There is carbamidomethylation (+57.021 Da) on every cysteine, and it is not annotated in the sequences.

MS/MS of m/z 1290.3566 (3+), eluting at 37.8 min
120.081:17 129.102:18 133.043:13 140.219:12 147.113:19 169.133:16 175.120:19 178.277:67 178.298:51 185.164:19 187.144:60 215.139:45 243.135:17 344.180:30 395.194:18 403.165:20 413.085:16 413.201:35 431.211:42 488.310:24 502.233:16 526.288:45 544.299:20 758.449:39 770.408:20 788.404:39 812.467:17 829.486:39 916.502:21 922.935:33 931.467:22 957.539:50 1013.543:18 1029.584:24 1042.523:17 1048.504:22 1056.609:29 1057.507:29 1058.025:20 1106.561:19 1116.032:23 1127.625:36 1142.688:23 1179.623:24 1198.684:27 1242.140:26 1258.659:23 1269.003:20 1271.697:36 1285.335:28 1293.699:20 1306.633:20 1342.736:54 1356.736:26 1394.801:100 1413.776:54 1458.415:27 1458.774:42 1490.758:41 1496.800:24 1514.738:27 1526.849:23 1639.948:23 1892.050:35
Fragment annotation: y1 +K 147.113, y4 +ELV 488.310, y7 +NAD 788.404, y8 +K 916.502, y9 +L 1029.584, y10 +L 1142.688, y11 +E 1271.697, y12 +A 1342.736, y13 +A 1413.776, y14 +I 1526.849, y15 +I 1639.948, y26 2+ 1356.736, b4 502.233, b9 1042.523, y1-H2O 129.102, y7-H2O 770.408, b20-NH3 2+ 1057.507, b21-H2O 2+ 1106.561, a2 185.164, imm(C(cam)) 133.043
Putative peptide: VLCELADLQDKEVGDGTTSVVIIAAELLKNADELVK
Match probability: 0.90
Mods: only the fixed ones; Theoretical neutral mass: 3868.0391 Da; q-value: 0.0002

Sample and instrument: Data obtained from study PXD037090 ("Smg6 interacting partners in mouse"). This sample is of Mus musculus origin. The sample: material: chromatoid body from testis; genotype: Smg6 germ-cell conditional knockout (Ngn3-Cre); extract: DDX4 immunoprecipitation (chromatoid body isolation). Peptides were produced with trypsin as the protease. MS2 spectra: HCD, acquired on LTQ Orbitrap Elite.